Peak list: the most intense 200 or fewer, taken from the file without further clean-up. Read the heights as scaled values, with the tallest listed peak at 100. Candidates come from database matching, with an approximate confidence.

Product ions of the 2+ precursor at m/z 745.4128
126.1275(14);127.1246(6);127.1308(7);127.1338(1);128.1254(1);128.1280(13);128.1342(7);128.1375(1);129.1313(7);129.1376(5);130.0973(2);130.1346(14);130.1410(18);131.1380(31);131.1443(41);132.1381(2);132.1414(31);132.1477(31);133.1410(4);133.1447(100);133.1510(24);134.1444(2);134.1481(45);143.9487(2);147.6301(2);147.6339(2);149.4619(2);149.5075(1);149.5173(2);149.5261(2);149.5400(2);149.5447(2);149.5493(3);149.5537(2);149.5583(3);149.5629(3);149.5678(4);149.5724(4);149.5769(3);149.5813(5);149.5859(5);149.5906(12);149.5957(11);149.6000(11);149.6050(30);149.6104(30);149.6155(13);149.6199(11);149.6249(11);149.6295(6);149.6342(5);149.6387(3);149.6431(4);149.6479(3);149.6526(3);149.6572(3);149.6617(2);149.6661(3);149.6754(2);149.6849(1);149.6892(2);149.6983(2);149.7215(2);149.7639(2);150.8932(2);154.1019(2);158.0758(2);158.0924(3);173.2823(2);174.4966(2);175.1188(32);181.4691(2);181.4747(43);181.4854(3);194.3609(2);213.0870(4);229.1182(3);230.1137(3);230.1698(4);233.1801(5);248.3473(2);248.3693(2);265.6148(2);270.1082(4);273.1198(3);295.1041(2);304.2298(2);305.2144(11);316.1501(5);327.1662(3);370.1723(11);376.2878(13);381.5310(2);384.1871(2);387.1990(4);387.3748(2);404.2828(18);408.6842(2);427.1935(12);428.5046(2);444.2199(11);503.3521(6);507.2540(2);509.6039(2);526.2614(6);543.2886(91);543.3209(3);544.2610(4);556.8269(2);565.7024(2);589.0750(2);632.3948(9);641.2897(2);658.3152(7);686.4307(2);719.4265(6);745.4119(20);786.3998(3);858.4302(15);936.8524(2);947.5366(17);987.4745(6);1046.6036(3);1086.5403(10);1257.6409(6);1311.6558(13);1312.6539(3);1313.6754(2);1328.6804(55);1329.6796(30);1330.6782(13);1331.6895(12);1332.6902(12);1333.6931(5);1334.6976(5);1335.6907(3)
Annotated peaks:
- 175.1188: y1
- 387.1990: y3
- 444.2199: y4
- 543.2886: y5
- 658.3152: y6
- 858.4302: y8
- 987.4745: y9
- 1086.5403: y10
- 404.2828: b1
- 503.3521: b2
- 632.3948: b3
- 719.4265: b4
- 947.5366: b6
- 1046.6036: b7
- 158.0924: y1-17
- 273.1198: y2-17
- 370.1723: y3-17
- 427.1935: y4-17
- 526.2614: y5-17
- 641.2897: y6-17
- 376.2878: a1
- 745.4119: p^2
- 270.1082: int. GPD
- 316.1501: int. VES
- 305.2144: tag ion
- 126.1275: reporter
- 127.1246: reporter
- 127.1308: reporter
- 127.1338: reporter
- 128.1254: reporter
- 128.1280: reporter
- 128.1342: reporter
- 128.1375: reporter
- 129.1313: reporter
- 129.1376: reporter
- 130.1346: reporter
- 130.1410: reporter
- 131.1380: reporter
- 131.1443: reporter
- 132.1381: reporter
- 132.1414: reporter
- 132.1477: reporter
- 133.1410: reporter
- 133.1447: reporter
- 133.1510: reporter
- 134.1444: reporter
- 134.1481: reporter
Candidates, best first: {"[+304.2071]-VVESLDVGPDR": 0.99}
Precursor error: +0.1 ppm; Intensity explained: 59%; Bonds covered: 9 of 10; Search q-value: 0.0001

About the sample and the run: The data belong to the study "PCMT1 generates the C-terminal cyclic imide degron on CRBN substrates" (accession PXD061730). Species listed for the study: Homo sapiens and Mus musculus. Experimental condition: run type: fraction series; material: hippocampus; tmt channels: wild type and Crbn knockout mice (4 each); fraction: 14. The peptides result from digestion with trypsin. These are HCD spectra acquired on Orbitrap Eclipse.